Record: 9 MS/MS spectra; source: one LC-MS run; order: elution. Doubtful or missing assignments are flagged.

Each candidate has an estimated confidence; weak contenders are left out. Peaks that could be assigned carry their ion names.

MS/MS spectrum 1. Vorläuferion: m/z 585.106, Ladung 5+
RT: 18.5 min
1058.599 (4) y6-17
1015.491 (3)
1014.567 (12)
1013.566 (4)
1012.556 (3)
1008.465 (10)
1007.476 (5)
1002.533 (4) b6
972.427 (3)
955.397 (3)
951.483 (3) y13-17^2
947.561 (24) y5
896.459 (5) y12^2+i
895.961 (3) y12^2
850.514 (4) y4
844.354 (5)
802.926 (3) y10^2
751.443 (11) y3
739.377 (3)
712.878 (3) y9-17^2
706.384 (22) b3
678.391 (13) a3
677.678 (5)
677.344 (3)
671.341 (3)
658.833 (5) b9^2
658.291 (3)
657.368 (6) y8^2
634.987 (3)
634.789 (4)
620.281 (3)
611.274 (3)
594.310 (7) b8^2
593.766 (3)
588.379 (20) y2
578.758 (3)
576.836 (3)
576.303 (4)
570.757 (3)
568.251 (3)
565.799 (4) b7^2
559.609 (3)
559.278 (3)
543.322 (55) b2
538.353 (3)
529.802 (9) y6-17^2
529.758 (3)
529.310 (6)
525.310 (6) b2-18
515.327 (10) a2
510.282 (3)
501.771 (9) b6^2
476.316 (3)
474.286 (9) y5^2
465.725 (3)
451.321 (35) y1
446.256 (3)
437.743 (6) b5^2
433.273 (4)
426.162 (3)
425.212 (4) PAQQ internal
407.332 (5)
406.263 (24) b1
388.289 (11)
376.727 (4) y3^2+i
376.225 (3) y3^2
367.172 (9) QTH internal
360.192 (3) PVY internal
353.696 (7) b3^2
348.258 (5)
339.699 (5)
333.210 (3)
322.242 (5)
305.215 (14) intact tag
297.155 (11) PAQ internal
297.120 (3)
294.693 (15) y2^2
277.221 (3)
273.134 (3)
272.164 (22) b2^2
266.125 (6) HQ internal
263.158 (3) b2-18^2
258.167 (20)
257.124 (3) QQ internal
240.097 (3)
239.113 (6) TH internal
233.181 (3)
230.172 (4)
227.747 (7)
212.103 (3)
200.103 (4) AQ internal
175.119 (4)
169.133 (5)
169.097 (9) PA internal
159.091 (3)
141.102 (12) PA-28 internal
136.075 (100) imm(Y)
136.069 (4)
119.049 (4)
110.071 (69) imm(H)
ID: (+304.21)-THYPAQQGEYQTHQPVYHK(+304.21) as its M+1 isotope (confident, 99%)
Backbone bonds with an ion: 14 of 18 | Taxon: Homo sapiens | Measured neutral mass: 2920.494 Da (M+1 peak)

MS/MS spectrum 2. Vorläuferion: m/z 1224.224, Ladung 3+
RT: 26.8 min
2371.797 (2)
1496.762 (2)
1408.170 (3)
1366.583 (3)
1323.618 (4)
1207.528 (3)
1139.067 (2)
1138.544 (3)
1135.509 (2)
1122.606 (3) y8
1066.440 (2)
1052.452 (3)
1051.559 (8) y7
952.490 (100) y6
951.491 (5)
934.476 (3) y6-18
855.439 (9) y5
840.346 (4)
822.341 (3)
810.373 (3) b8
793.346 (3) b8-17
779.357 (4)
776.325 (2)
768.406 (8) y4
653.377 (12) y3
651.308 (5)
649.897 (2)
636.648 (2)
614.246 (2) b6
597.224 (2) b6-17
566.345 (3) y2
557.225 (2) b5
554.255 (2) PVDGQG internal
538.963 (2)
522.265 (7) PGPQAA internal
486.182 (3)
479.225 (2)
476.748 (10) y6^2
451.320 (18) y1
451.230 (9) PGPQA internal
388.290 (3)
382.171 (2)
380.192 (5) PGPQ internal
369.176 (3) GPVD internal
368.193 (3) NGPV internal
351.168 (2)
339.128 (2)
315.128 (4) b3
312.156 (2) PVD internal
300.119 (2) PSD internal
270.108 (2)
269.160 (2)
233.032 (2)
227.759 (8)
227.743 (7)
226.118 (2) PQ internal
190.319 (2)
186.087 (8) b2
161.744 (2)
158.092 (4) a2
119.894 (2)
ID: NAEQNGPVDGQGDNPGPQAAEQGTDTAVPSDSDK(+304.21) (probable, 90%)
Backbone bonds with an ion: 13 of 33 | Taxon: Homo sapiens | Measured neutral mass: 3669.650 Da

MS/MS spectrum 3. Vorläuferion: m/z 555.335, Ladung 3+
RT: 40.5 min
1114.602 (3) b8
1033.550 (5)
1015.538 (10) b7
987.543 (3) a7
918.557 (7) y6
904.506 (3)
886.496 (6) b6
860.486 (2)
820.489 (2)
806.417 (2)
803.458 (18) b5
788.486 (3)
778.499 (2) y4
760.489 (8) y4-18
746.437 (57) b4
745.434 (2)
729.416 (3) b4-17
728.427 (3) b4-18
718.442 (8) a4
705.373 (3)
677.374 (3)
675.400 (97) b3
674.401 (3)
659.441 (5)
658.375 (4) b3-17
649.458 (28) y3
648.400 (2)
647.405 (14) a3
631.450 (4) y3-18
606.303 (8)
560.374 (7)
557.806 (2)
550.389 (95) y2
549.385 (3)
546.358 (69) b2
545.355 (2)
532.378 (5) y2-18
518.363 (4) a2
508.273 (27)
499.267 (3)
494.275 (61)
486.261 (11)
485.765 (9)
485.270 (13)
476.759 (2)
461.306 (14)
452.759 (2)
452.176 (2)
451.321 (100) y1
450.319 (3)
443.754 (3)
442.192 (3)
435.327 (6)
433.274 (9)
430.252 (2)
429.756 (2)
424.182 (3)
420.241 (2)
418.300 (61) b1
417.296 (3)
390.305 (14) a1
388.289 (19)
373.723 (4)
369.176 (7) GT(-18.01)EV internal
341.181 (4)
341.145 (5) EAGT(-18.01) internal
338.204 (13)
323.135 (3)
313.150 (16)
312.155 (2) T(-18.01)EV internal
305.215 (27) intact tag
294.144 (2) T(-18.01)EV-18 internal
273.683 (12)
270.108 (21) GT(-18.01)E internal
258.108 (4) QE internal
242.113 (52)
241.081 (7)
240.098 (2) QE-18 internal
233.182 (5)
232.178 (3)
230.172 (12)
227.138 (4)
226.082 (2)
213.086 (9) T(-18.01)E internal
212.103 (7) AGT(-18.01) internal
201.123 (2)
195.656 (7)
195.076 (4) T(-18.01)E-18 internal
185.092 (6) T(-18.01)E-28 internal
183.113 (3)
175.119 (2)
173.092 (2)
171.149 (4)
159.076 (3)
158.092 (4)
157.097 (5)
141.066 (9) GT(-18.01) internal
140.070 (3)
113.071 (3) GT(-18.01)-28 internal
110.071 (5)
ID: (+304.21)-IQEAGT(-18.01)EVVK(+304.21) (likely, 65%); (+304.21)-IQEAGTE(-18.01)VVK(+304.21) (unlikely, 25%)
Taxon: Homo sapiens | Measured neutral mass: 1662.983 Da

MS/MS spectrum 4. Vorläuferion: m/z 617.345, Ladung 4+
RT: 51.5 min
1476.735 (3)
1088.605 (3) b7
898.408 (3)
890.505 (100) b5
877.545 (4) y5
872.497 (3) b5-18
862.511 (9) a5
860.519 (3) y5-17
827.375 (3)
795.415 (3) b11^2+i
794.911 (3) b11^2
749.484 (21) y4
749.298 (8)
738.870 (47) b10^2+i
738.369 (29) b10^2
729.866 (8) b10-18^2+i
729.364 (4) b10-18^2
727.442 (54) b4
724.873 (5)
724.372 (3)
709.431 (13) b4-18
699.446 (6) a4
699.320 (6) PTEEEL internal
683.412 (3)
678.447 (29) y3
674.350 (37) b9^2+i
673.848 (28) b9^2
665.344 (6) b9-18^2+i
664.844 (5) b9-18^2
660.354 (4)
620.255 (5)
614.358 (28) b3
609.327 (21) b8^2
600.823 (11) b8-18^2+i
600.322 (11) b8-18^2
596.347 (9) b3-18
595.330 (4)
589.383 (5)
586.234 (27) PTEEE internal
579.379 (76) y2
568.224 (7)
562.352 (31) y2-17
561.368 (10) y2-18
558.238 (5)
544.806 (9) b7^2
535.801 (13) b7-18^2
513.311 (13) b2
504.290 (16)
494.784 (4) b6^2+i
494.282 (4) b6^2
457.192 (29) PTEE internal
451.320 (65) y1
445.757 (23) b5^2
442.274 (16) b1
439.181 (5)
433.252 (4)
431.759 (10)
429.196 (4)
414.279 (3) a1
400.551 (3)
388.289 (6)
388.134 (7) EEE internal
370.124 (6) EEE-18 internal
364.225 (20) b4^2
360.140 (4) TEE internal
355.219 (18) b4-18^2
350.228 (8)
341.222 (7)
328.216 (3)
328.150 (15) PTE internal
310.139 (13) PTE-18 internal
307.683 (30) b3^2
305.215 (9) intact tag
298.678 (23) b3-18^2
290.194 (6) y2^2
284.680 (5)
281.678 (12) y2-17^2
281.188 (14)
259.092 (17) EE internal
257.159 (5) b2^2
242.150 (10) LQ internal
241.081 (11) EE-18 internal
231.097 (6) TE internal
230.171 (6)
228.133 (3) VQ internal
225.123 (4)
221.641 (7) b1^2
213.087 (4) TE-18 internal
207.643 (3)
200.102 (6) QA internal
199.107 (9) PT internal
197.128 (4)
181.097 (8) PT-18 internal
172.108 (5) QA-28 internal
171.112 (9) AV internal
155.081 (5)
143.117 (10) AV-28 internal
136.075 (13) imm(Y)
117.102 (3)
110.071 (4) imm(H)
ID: (+304.21)-HATIYPTEEELQAVQK(+304.21) as its M+1 isotope (confident, 99%)
Backbone bonds with an ion: 15 of 15 | Taxon: Homo sapiens | Measured neutral mass: 2465.351 Da (M+1 peak)

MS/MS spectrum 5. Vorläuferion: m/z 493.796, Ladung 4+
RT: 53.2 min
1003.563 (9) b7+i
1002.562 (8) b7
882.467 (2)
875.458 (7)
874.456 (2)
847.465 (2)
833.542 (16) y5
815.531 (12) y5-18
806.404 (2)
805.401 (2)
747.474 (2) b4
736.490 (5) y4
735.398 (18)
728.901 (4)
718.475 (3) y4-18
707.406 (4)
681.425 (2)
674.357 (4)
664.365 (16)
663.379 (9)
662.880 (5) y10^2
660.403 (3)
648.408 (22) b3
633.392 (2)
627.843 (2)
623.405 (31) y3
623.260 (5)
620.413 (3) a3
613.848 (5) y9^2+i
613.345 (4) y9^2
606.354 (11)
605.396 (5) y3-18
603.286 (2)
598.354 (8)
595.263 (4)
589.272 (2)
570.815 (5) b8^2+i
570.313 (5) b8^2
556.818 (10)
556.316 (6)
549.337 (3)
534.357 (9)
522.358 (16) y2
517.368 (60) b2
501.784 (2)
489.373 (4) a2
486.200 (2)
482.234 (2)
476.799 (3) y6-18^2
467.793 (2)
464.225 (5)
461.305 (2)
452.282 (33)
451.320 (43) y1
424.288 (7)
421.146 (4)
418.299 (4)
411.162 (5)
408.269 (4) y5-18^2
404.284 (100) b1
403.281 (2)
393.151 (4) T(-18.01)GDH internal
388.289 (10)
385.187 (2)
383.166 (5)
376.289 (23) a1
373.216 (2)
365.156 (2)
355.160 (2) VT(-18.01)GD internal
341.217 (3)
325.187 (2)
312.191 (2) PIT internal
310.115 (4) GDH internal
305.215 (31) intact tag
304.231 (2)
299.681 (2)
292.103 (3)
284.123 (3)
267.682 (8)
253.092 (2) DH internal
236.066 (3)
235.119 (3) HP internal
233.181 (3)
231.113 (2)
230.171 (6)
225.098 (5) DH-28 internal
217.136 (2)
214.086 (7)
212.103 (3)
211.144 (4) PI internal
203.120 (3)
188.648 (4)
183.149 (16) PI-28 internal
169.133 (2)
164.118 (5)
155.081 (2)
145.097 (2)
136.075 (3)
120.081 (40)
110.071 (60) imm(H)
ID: (+304.21)-VIMVT(-18.01)GDHPITAK(+304.21) (possible, 60%); (+304.21)-VIMVTGD(-18.01)HPITAK(+304.21) (unlikely, 25%)
Measured neutral mass: 1971.155 Da

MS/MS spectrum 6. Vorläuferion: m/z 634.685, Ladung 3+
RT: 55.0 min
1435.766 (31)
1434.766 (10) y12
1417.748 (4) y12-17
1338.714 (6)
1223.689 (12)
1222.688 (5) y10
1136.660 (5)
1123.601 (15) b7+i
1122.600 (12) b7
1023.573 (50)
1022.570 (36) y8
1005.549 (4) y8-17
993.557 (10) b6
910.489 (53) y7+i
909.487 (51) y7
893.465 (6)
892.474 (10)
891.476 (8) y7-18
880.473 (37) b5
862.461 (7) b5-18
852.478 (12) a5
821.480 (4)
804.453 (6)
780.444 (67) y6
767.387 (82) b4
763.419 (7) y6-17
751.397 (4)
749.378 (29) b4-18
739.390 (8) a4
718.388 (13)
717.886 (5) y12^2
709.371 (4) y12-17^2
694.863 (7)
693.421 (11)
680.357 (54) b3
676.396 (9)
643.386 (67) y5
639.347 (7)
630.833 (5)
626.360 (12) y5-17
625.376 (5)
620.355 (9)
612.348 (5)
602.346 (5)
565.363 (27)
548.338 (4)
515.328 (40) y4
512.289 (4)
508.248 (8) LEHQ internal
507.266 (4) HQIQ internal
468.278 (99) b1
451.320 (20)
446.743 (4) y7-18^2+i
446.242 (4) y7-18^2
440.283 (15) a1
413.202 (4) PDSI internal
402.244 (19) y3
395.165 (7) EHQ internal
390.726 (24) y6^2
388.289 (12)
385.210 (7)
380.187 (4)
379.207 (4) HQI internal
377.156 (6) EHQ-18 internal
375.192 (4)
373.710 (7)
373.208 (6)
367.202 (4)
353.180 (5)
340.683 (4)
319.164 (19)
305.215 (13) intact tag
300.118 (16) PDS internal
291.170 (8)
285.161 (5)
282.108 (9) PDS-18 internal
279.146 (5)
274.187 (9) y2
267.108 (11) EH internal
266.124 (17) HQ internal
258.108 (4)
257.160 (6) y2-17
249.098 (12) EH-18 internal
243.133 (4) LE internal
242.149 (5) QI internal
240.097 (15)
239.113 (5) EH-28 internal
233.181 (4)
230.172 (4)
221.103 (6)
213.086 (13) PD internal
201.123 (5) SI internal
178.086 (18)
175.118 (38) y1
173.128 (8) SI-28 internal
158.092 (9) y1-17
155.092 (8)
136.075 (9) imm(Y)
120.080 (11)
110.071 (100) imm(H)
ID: (+304.21)-YPDSILEHQIQVR (confident, 99%)
Backbone bonds with an ion: 11 of 12 | Taxon: Homo sapiens | Measured neutral mass: 1901.033 Da

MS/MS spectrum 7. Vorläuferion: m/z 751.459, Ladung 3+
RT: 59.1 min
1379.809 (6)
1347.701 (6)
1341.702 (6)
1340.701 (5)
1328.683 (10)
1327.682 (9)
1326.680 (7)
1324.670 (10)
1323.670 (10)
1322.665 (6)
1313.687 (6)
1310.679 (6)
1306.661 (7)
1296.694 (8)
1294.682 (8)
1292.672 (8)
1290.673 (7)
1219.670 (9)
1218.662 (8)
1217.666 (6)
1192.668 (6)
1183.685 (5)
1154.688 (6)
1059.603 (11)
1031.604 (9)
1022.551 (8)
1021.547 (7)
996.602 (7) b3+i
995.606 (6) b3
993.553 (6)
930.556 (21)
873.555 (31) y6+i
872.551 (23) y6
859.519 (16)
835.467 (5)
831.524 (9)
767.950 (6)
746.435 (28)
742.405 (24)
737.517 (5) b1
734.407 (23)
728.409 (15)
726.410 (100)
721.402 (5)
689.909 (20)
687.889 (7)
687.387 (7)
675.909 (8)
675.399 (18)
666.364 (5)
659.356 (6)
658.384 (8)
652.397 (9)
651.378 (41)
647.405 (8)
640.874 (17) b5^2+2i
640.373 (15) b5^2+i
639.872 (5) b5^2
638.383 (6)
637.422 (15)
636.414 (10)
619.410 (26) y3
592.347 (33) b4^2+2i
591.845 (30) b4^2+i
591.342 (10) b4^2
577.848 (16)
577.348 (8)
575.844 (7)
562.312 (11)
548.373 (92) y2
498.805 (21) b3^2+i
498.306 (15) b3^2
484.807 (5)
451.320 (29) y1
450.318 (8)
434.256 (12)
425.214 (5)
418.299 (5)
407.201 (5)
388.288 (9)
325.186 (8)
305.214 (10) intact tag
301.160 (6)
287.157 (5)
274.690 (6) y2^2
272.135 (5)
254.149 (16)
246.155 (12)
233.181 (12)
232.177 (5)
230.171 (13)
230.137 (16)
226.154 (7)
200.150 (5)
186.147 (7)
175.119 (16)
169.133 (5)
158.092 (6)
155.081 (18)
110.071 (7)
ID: (+304.21)-K(+304.21)EEWPVPGVAPK(+304.21) as its M+3 isotope (confident, 99%)
Backbone bonds with an ion: 8 of 11 | Taxon: Homo sapiens | Measured neutral mass: 2251.355 Da (M+3 peak)

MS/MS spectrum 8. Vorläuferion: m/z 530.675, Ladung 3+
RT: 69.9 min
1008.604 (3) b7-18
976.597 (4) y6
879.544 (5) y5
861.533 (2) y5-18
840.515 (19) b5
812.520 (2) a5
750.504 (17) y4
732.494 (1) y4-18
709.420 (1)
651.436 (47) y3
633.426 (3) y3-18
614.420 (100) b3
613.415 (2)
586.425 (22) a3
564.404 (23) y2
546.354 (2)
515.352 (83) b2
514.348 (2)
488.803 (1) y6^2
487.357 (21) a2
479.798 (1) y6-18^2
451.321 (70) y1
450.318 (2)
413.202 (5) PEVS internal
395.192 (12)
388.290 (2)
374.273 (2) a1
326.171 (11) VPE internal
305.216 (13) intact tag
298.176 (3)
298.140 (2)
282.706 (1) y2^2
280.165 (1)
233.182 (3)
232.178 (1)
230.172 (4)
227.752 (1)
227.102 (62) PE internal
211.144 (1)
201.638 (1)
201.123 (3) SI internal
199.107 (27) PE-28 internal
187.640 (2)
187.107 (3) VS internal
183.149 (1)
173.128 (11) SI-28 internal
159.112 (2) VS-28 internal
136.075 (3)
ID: (+304.21)-PLVPEVSIK(+304.21) (confident, 99%)
Backbone bonds with an ion: 7 of 8 | Taxon: Homo sapiens | Measured neutral mass: 1589.003 Da

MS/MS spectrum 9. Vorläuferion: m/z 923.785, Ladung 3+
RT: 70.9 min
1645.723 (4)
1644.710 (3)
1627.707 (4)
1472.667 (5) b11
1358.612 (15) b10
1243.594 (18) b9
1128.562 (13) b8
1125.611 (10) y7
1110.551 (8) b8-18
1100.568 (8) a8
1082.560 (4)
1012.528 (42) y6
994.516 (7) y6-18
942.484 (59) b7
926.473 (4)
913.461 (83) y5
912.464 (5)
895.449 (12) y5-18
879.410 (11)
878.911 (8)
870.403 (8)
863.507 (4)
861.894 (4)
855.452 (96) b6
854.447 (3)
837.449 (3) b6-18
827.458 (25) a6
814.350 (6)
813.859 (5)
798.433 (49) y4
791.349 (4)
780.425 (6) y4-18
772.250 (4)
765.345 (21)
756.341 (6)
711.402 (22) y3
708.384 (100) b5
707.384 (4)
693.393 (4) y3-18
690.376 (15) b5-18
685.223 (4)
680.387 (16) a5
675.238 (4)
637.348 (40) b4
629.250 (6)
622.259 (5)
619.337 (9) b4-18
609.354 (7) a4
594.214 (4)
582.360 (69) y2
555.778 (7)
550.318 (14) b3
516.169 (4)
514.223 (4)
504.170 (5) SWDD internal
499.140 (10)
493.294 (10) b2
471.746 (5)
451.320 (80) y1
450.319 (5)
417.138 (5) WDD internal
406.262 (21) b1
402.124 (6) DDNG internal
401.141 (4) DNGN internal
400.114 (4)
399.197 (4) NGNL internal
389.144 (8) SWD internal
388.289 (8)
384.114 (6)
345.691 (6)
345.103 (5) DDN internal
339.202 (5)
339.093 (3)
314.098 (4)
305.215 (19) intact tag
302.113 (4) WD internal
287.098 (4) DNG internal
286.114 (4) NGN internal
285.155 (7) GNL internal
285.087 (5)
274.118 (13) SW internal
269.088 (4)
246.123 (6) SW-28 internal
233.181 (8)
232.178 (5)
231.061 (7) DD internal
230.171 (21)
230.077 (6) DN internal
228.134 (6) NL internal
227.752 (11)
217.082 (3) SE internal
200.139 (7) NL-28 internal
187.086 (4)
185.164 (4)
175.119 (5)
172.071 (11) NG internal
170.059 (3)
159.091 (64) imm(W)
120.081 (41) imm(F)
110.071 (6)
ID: (+304.21)-TSGSAFSWDDNGNLVDSEMK(+304.21) as its M+1 isotope (confident, 98%)
Backbone bonds with an ion: 18 of 19 | Taxon: Homo sapiens | Measured neutral mass: 2768.333 Da (M+1 peak)

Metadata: The sample analysed here came from Homo sapiens. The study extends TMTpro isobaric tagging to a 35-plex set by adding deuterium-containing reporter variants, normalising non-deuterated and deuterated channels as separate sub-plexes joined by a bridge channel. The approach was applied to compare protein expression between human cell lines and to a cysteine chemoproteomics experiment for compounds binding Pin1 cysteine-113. Experimental condition: material: cells. Digestion enzyme: trypsin. Fragmentation type: HCD.